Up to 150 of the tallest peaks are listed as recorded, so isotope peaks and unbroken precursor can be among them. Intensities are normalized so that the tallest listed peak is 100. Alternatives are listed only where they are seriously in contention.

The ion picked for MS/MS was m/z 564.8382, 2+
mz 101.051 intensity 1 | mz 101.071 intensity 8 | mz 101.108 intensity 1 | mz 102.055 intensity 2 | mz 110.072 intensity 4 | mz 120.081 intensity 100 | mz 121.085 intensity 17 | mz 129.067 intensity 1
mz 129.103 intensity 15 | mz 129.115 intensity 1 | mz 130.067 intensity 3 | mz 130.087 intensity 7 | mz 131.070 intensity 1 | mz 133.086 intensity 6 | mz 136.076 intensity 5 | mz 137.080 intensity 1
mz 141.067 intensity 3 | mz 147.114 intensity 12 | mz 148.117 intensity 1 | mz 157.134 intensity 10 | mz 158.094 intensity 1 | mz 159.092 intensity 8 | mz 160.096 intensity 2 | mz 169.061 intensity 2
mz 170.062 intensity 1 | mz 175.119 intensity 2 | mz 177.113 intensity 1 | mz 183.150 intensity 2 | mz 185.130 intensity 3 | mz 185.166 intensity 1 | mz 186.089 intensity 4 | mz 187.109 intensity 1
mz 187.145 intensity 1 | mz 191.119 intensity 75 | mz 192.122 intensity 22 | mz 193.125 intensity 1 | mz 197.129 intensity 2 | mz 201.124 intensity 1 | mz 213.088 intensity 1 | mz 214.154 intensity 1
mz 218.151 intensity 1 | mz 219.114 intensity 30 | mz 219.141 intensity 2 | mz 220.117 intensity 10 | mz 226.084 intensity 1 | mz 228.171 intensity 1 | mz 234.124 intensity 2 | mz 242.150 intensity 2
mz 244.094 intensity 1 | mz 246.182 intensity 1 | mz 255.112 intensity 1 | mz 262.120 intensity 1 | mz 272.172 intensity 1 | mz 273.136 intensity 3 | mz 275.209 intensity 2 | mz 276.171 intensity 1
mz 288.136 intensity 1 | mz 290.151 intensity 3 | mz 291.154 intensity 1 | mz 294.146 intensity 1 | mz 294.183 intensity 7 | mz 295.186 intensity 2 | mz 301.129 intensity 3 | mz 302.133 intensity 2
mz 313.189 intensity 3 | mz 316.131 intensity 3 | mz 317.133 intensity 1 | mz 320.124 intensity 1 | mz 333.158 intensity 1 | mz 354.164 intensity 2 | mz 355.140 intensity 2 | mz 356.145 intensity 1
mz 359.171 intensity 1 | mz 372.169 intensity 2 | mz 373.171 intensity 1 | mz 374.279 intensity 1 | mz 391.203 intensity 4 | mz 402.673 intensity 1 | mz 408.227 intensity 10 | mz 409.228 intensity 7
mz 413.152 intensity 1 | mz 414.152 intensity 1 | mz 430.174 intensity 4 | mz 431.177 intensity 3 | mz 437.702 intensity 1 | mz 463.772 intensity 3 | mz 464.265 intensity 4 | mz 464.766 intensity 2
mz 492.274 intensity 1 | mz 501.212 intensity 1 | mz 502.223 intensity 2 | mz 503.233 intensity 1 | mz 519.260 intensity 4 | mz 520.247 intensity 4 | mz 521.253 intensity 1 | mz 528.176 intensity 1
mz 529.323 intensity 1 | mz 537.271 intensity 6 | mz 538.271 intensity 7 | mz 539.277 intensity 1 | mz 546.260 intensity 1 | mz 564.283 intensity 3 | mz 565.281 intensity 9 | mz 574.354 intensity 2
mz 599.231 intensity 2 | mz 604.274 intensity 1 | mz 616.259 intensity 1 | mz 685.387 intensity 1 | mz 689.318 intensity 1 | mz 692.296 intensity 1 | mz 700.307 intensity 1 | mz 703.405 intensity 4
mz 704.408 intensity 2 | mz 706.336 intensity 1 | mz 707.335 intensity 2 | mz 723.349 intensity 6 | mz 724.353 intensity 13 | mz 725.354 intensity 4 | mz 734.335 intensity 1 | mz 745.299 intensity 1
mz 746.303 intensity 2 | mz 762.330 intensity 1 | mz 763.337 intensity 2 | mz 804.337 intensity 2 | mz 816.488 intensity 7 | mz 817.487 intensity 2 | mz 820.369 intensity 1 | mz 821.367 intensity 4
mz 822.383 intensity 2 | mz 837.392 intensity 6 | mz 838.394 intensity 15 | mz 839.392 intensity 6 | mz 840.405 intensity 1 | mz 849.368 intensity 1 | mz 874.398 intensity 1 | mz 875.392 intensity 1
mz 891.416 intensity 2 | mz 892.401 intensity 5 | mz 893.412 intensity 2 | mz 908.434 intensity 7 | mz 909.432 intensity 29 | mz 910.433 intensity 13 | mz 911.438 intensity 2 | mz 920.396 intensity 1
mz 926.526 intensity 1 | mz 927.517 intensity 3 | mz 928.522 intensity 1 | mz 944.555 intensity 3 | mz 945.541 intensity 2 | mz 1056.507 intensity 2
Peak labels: 147.114 = y1, 275.209 = y2, 374.279 = y3, 574.354 = y5, 703.405 = y6, 816.488 = y7, 944.555 = y8, 529.323 = y9^2+, 185.130 = b2, 313.189 = b3, 129.103 = y1-18, 130.087 = y1-17, 685.387 = y6-18, 927.517 = y8-17, 463.772 = y8-18^2+, 464.265 = y8-17^2+, 157.134 = a2, 101.071 = Q immonium, 101.108 = K immonium, 102.055 = E immonium, 148.117 = y1 M+1, 464.766 = y8-17^2+ M+1, 704.408 = y6 M+1, 817.487 = y7 M+1, 928.522 = y8-17 M+1
Ranking:
1. ALQIEAEVKK - 0.90
Monoisotopic mass: 1127.6550 Da; Bond coverage: 8 of 9; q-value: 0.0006; Observed mass: 1127.662 Da; Order not fixed by the main ion series: A6-E7

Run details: The sample was sourced from Saccharomyces cerevisiae. Sample conditions: material: mitochondria; genotype: fmp40 deletion; method: Orbitrap Exploris 480, DDA positive mode. Enzyme used for proteolysis: trypsin. The experiment used HCD for fragmentation.